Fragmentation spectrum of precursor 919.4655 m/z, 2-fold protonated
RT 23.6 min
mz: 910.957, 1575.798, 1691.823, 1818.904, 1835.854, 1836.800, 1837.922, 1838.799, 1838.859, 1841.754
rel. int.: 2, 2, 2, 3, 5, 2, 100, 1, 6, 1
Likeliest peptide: VYGEGNIKSEDELKEK [0.60]
Neutral mass: 1836.916 Da
Annotation:
  1575.798 y_14
  1691.823 b_15
  910.957 precursor-NH3++
  1837.922 precursor

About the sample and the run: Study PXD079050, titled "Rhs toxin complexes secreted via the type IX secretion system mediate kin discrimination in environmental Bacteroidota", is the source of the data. In terms of species, the sample is from Chryseobacterium nematophagum. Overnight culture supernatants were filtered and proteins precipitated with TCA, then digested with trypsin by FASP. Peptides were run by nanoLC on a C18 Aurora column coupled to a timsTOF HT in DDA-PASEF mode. Conditions of this sample: material: culture supernatant (secreted proteins); time: overnight culture; extract: TCA precipitation. The digest was prepared with trypsin. Instrument: timsTOF HT.